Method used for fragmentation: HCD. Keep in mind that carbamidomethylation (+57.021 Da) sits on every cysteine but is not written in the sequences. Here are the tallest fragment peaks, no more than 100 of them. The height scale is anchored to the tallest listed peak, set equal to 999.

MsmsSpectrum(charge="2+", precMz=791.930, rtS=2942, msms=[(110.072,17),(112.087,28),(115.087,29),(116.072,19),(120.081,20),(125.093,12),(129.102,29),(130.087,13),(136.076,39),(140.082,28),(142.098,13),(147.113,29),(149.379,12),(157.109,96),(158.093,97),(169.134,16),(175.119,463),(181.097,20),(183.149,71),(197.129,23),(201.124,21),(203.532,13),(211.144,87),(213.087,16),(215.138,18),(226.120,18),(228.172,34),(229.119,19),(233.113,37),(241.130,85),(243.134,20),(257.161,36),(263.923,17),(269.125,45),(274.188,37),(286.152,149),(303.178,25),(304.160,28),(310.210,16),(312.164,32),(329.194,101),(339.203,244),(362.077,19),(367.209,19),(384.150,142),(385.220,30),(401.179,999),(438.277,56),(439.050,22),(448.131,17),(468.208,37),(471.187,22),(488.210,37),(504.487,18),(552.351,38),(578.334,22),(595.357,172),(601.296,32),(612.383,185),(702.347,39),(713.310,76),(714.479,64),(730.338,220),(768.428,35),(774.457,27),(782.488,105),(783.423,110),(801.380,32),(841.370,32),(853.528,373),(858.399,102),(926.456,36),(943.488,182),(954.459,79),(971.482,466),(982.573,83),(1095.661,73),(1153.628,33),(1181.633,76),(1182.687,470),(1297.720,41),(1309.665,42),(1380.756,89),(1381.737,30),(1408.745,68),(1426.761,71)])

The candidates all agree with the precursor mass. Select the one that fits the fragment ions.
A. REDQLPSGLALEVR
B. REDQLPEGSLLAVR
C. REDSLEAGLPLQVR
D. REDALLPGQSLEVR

Select C (REDSLEAGLPLQVR).

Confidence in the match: very high, 99%
Fragment ions:
401.18 b3
1182.69 y11
971.48 b9
175.12 y1
853.53 y8
339.20 int(PLQ)
730.34 b6
612.38 y5
943.49 a9
595.36 y5-NH3
286.15 b2
384.15 b3-NH3
783.42 p-NH3^2
782.49 y7
858.40 b8
158.09 y1-NH3
157.11 y1-H2O
1380.76 a13
211.14 int(LP)
982.57 y9
954.46 b9-NH3
1181.63 b11
713.31 b6-NH3
1095.66 y10
1426.76 y13
183.15 int(LP-CO)
1408.75 b13
269.13 b2-NH3
1309.67 b12
1297.72 y12
702.35 a6
274.19 y2
488.21 b4
257.16 y2-NH3
1153.63 a11
601.30 b5
841.37 b8-NH3
801.38 b7
385.22 y3-NH3
112.09 R-NH3 immonium
471.19 b4-NH3
201.12 int(SL)
243.13 int(LE)
215.14 int(LE-CO)